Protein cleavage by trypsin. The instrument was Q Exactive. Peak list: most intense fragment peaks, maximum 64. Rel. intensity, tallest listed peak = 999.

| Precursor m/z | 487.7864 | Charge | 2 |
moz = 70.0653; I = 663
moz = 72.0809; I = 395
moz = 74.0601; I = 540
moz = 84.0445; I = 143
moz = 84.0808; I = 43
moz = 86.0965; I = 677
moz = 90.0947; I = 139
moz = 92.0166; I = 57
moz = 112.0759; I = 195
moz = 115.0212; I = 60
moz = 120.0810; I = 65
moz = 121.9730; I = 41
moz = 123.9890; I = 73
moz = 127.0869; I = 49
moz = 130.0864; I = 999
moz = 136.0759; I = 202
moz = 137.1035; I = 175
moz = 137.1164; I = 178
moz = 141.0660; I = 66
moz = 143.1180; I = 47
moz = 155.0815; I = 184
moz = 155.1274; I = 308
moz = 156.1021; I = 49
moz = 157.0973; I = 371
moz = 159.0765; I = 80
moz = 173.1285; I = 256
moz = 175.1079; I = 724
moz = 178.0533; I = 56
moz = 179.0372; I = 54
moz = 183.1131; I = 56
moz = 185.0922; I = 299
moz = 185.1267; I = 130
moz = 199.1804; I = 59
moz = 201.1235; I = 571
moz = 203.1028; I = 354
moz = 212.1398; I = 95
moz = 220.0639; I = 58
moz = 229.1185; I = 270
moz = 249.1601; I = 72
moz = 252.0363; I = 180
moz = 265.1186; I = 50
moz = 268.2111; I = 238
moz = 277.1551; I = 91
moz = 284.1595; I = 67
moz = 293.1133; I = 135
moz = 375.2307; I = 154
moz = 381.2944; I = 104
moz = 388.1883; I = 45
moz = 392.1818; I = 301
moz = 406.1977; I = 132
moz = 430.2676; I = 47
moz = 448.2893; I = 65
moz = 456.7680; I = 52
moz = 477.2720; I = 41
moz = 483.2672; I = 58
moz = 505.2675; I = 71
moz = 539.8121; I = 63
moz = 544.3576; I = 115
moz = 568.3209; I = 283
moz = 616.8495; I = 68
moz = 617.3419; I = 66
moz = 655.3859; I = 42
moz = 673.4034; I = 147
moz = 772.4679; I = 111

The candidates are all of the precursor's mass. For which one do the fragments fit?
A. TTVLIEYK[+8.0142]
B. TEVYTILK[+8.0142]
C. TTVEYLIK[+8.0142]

Answer: C
Matching the b and y ions to the spectrum gives 4 for A, 3 for B and 7 for C.

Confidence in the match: almost certain, 99%
Fragment matches: 72.0809 is imm(V) | 74.0601 is a_1 | 84.0445 is imm(E-H2O) | 86.0965 is imm(L/I) | 136.0759 is imm(Y) | 137.1164 is y_1-H2O | 155.1274 is y_1 | 175.1079 is a_2 | 185.0922 is b_2-H2O | 203.1028 is b_2 | 268.2111 is y_2 | 284.1595 is b_3-H2O | 381.2944 is y_3 | 388.1883 is int EYL-H2O | 392.1818 is int VEY | 406.1977 is int EYL | 505.2675 is int VEYL | 544.3576 is y_4 | 655.3859 is y_5-H2O | 673.4034 is y_5 | 772.4679 is y_6